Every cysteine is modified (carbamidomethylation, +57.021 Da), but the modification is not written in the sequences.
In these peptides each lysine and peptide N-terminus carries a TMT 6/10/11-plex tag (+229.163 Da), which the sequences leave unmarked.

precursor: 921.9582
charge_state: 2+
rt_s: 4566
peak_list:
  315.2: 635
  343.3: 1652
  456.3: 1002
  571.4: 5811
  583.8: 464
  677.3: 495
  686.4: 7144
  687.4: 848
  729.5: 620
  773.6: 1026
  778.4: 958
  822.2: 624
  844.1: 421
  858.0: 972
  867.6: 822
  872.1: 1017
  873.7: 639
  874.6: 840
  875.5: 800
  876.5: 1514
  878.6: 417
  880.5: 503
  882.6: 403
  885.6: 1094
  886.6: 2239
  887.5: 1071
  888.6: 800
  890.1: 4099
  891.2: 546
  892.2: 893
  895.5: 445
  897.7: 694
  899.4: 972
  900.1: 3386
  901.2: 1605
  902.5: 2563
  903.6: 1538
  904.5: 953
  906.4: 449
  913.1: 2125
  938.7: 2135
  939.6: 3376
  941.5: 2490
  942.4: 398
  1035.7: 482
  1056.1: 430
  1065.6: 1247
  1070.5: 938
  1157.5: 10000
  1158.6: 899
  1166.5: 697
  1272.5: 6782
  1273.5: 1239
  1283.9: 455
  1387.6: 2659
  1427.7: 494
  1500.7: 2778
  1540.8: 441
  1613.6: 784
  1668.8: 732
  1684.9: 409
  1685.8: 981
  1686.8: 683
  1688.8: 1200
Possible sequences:
1) LLDDSEYTCTIQR [99%]
Theoretical neutral mass: 1841.9032 Da | Precursor error: -0.7 ppm | Backbone bonds with an ion: 11 of 12 | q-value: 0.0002 | From protein: FERM domain-containing protein 5 (FRMD5, Q7Z6J6) | Location: 23-35 | Species: Homo sapiens | Order not shown by the fragments: C9-T10
Annotated peaks: 315.2 = a1, 343.3 = b1, 456.3 = b2, 571.4 = b3, 677.3 = y5, 686.4 = b4, 687.4 = b4+i, 773.6 = b5, 778.4 = y6, 902.5 = b6, 903.6 = b6+i, 913.1 = precursor-H2O^2, 941.5 = y7, 942.4 = y7+i, 1065.6 = b7, 1070.5 = y8, 1157.5 = y9, 1158.6 = y9+i, 1166.5 = b8, 1272.5 = y10, 1273.5 = y10+i, 1387.6 = y11, 1427.7 = b10, 1500.7 = y12, 1540.8 = b11, 1668.8 = b12

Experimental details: The specimen is from Homo sapiens. The sample: fraction: 17. Peptides were generated by digestion with trypsin. Which instrument and fragmentation? Orbitrap Fusion Lumos and CID. Fragment m/z values are accurate only to about 0.5.